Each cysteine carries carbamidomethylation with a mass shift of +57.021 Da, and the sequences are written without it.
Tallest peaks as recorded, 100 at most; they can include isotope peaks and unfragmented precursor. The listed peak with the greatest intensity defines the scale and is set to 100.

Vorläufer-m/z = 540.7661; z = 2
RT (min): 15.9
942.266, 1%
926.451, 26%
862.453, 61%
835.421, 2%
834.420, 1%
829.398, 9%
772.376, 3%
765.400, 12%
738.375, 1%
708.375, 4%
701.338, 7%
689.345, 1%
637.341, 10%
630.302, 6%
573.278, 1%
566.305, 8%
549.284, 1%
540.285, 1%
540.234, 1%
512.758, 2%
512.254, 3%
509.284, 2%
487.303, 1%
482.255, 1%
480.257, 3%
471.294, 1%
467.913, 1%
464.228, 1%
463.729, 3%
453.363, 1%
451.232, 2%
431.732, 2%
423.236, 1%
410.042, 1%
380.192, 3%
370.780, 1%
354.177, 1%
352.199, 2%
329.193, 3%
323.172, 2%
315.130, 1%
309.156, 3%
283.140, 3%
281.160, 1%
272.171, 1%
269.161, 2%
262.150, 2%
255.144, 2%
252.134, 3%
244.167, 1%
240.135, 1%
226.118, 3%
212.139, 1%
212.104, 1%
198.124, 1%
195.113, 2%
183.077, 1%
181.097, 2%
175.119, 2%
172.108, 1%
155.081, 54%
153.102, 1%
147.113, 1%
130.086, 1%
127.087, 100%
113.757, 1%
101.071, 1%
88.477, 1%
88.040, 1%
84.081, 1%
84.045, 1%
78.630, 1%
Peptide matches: {"GPPGAAGPM[Oxidation]GPR": "confident, 99%"}
Chemical formula: C45H73N15O14S; Calculated monoisotopic mass: 1079.5182 Da; Precursor mass error: -0.5 ppm; Bond coverage: 10 of 11; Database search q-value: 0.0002; Species: Canis lupus; Precursor neutral mass: 1079.518 Da
Ion assignments: y1 at 175.119, y2 at 272.171, y3 at 329.193, y5 at 573.278, y6 at 630.302, y7 at 701.338, y8 at 772.376, y9 at 829.398, y10 at 926.451, y10 2+ at 463.729, y11 2+ at 512.254, b2 at 155.081, b3 at 252.134, b4 at 309.156, b5 at 380.192, b6 at 451.232, y2-NH3 at 255.144, y5-CH4SO at 509.284, y6-CH4SO at 566.305, y7-CH4SO at 637.341, y8-CH4SO at 708.375, y9-CH4SO at 765.400, y10-CH4SO at 862.453, y10-CH4SO 2+ at 431.732, y11-CH4SO 2+ at 480.257, a2 at 127.087, a4 at 281.160, a5 at 352.199, a6 at 423.236, int. PP at 195.113, int. PGA at 226.118, int. PPGA at 323.172, int. PGAAG at 354.177, y10 2+ isotope at 464.228, y11 2+ isotope at 512.758

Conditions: Sample source (organism): Canis lupus familiaris. Sample details: strain: adipose-derived mesenchymal stem cells; material: secretome (conditioned culture medium); health: healthy donor; medium: serum-free DMEM low glucose, 48 h; extract: TCA/deoxycholate protein precipitation, trypsin digest. Digest: trypsin. Recorded on Q Exactive Plus.